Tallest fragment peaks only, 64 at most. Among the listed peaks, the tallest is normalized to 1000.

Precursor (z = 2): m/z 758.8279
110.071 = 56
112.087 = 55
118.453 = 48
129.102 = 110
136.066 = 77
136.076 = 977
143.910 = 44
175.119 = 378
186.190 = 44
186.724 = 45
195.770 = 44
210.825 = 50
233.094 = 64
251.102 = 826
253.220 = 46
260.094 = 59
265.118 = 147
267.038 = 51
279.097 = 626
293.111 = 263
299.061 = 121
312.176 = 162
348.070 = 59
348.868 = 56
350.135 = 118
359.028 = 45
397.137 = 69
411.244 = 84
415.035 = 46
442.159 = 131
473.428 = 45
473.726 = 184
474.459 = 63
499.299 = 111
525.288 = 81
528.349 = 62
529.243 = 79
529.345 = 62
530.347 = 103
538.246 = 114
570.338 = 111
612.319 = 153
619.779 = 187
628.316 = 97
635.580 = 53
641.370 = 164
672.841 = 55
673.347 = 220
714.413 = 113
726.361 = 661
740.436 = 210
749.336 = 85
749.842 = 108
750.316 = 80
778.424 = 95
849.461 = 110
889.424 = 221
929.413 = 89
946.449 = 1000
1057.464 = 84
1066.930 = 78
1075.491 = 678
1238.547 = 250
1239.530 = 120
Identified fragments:
y8: 946.45
imm(Y): 136.08
a2: 251.10
y9: 1075.49
y6: 726.36
b2: 279.10
y1: 175.12
YE internal: 293.11
y10: 1238.55
y7: 889.42
y10^2+: 619.78
y8^2+: 473.73
y2: 312.18
y5: 612.32
YE-CO internal: 265.12
b3: 442.16
YEG internal: 350.14
y9^2+: 538.25
y8-NH3: 929.41
y3: 411.24
y4: 525.29
parent-NH3^2+: 750.32
y9-H2O^2+: 529.24
imm(H): 110.07
imm(R-NH3): 112.09
Shortlist: {"DYYEGYNSNVHR": 0.99}
PTMs: none; Theoretical neutral mass: 1515.6379 Da; Precursor error: +2.2 ppm; Intensity explained: 70%; Precursor neutral mass: 1515.641 Da; Stretches of unproven order: D1-Y2

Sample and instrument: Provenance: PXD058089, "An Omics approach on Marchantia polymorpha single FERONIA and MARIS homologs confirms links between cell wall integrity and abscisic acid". Sample: Marchantia polymorpha. Conditions of this sample: run type: fraction series; material: thallus with rhizoids; pooled conditions: Tak-1, Tak-2, Mpfer-1, Mpmri-1; extract: strong cation exchange fractionation; fraction: SCX fraction 7. Enzyme: trypsin. Instrument = Q Exactive Plus; fragmentation = HCD.